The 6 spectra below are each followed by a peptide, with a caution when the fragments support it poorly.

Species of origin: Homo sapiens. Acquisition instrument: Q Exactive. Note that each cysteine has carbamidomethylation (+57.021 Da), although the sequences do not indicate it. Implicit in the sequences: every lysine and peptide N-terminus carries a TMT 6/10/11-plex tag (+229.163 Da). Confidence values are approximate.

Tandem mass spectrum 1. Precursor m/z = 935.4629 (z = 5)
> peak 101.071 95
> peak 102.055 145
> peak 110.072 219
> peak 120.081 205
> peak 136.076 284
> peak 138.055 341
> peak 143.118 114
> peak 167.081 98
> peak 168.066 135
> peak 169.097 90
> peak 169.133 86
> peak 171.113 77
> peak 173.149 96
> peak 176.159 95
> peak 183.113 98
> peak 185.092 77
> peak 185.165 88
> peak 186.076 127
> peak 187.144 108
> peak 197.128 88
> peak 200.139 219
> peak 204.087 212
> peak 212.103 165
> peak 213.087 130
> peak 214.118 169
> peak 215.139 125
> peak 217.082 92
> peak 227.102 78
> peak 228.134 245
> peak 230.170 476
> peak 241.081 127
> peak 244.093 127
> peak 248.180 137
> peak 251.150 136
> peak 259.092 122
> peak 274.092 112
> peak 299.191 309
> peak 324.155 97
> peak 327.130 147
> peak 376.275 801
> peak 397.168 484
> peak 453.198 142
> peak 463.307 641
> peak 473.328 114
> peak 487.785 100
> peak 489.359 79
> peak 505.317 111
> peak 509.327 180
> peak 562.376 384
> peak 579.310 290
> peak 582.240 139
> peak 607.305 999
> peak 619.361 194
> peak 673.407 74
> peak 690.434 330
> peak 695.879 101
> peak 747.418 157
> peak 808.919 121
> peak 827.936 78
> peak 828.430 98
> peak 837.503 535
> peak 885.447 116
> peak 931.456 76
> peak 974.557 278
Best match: unknown

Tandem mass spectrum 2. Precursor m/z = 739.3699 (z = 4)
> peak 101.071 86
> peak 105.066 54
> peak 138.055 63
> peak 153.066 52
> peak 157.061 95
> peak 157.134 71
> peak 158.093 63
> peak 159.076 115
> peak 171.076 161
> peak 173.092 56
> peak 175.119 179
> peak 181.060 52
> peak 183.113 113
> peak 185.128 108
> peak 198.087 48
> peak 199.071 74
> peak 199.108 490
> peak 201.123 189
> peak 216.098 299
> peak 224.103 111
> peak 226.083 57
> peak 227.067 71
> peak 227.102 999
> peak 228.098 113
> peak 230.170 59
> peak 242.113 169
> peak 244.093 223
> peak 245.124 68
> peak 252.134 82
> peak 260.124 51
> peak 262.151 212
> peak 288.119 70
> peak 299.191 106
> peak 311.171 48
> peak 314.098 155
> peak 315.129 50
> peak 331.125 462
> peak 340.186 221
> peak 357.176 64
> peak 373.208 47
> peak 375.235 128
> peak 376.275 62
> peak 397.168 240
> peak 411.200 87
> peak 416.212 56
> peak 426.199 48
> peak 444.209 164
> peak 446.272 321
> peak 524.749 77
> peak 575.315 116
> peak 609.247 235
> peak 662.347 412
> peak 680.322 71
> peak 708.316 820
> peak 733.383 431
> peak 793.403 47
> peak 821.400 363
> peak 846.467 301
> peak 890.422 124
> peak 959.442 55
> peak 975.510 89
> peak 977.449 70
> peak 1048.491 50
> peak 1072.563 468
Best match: S(ph)PDVISSASTALSQDIPEIASEALSR picked at isotope +1
Certainty: 98%
Explained peaks: 227.102 -> int(PE) | 708.316 -> b4 | 199.108 -> int(PE-CO) | 1072.563 -> y10 | 331.125 -> int(SQD) | 733.383 -> y7 | 662.347 -> y6 | 821.400 -> b5 | 446.272 -> y4 | 846.467 -> y8 | 216.098 -> int(SQ) | 397.168 -> b1 | 609.247 -> b3 | 244.093 -> int(QD) | 340.186 -> int(IPE) | 262.151 -> y2 | 201.123 -> int(IS) | 175.119 -> y1 | 242.113 -> int(AST-H2O) | 444.209 -> int(LSQD) | 375.235 -> y3 | 890.422 -> b6-H2O | 575.315 -> y5 | 159.076 -> int(SA) | 183.113 -> int(IS-H2O) | 185.128 -> int(AL) | 975.510 -> y9 | 101.071 -> imm Q | 157.134 -> int(AL-CO) | 680.322 -> a4 | 288.119 -> int(ASE) | 977.449 -> b7-H2O | 245.124 -> y2-NH3 | 357.176 -> int(QDI) | 158.093 -> y1-NH3 | 230.170 -> whole tag | 173.092 -> int(TA) | 260.124 -> int(AST) | 1048.491 -> b8-H2O | 198.087 -> int(SQ-H2O) | 793.403 -> a5 | 373.208 -> int(STAL)

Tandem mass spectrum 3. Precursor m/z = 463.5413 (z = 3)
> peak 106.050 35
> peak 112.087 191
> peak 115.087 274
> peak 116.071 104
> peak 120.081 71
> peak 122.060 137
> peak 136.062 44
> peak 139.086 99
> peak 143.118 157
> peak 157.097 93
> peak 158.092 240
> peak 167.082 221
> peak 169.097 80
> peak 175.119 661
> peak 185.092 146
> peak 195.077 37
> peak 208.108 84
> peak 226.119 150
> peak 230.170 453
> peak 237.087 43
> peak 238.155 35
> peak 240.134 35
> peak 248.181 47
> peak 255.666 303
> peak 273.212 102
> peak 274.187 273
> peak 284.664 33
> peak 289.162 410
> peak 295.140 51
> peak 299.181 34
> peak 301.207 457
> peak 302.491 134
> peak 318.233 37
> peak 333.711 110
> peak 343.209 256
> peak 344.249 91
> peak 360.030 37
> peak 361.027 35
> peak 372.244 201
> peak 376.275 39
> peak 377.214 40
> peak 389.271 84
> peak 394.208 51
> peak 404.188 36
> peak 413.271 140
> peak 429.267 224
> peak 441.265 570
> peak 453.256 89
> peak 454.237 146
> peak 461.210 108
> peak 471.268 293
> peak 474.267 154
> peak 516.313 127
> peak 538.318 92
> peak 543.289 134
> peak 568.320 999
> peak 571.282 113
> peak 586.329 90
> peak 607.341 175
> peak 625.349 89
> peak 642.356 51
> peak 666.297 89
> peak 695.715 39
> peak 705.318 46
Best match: AAS(ph)PSPQS(ph)VR
Certainty: 95%
Other contenders: AASPS(ph)PQS(ph)VR (5%)
The site of the modification is ambiguous.
Explained peaks for the leading candidate: 568.320 -> y5-H3PO4 | 175.119 -> y1 | 441.265 -> b3-H3PO4 | 301.207 -> b1 | 230.170 -> whole tag | 471.268 -> y4-H3PO4 | 274.187 -> y2 | 343.209 -> y3-H3PO4 | 158.092 -> y1-NH3 | 167.082 -> int(PS-H2O) | 372.244 -> b2 | 112.087 -> imm R-NH3 | 226.119 -> int(PQ) | 185.092 -> int(PS) | 273.212 -> a1 | 157.097 -> int(PS-CO) | 538.318 -> b4-H3PO4 | 344.249 -> a2 | 625.349 -> b5-H3PO4 | 666.297 -> y5 | 705.318 -> b5-H2O | 284.664 -> y5-H3PO4 2+

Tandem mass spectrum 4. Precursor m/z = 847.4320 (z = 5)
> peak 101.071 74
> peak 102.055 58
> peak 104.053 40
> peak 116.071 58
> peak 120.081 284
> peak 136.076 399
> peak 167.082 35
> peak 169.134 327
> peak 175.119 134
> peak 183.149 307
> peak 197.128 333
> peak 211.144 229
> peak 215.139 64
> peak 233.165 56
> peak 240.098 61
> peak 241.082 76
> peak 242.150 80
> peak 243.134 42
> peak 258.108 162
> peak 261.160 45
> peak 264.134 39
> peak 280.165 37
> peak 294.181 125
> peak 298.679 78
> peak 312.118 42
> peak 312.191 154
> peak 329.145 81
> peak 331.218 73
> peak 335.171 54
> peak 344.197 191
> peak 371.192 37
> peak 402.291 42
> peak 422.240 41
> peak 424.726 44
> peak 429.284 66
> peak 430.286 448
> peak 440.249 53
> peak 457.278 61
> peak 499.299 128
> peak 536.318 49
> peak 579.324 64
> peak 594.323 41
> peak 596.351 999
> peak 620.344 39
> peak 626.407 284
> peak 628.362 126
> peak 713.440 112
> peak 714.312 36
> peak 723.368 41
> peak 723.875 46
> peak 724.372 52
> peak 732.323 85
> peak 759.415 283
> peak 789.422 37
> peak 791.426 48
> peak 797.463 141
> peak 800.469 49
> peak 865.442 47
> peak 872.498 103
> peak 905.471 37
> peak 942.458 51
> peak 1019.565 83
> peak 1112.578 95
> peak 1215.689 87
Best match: unassigned

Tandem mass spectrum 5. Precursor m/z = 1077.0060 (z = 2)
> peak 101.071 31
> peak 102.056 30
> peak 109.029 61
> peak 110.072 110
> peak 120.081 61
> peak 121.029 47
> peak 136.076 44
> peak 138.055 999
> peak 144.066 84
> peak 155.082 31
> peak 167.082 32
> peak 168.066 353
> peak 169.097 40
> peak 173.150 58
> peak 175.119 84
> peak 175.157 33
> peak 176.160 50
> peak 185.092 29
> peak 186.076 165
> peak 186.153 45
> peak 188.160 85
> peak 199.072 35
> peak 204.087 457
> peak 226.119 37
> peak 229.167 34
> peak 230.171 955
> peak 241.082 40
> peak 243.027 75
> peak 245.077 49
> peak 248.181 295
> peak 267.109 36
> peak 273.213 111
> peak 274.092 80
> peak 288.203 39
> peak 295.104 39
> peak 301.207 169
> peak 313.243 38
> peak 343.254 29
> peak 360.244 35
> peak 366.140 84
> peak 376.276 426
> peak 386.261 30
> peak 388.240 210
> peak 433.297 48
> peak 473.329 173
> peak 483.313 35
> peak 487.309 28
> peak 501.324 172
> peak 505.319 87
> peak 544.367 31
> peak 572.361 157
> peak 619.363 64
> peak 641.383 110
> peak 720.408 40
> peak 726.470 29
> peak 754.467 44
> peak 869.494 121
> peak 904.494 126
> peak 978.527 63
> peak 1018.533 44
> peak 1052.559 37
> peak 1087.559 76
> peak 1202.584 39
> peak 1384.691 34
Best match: none found

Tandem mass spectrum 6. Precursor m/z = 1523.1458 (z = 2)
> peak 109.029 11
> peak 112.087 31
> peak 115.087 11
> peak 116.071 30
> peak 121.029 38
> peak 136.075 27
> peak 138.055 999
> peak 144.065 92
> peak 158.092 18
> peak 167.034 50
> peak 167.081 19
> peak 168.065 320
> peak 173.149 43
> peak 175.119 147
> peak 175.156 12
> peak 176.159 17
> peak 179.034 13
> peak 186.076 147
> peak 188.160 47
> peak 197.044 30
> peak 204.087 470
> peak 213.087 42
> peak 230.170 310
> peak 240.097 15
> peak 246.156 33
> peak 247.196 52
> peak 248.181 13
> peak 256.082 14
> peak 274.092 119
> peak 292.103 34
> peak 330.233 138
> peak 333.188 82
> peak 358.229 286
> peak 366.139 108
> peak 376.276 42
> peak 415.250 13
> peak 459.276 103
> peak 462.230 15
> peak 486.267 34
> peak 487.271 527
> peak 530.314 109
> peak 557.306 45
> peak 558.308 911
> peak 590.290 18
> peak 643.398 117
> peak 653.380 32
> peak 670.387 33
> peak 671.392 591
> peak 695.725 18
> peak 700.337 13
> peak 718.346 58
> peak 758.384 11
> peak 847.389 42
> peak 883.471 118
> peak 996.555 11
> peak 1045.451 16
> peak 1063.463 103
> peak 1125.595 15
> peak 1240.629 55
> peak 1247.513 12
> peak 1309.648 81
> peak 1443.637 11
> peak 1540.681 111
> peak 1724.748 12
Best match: QEAIPDLEDS(ph)PPVS(ph)DSEEQQESAR
Certainty: 80%
Other contenders: QEAIPDLEDS(ph)PPVSDS(ph)EEQQESAR (15%)
The site of the modification is ambiguous.
Explained peaks for the leading candidate: 558.308 -> b3 | 671.392 -> b4 | 487.271 -> b2 | 230.170 -> whole tag | 358.229 -> b1 | 175.119 -> y1 | 330.233 -> a1 | 883.471 -> b6 | 643.398 -> a4 | 1540.681 -> y14-H3PO4 | 530.314 -> a3 | 1063.463 -> y9 | 459.276 -> a2 | 333.188 -> y3 | 1309.648 -> b10-H3PO4 | 718.346 -> y6 | 1240.629 -> b9 | 213.087 -> int(PD) | 847.389 -> y7 | 246.156 -> y2 | 653.380 -> b4-H2O | 112.087 -> imm R-NH3 | 590.290 -> y5 | 158.092 -> y1-NH3 | 1045.451 -> y9-H2O | 462.230 -> y4 | 1125.595 -> b8 | 700.337 -> y6-H2O | 1247.513 -> y11-H3PO4 | 1443.637 -> y13-H3PO4 | 996.555 -> b7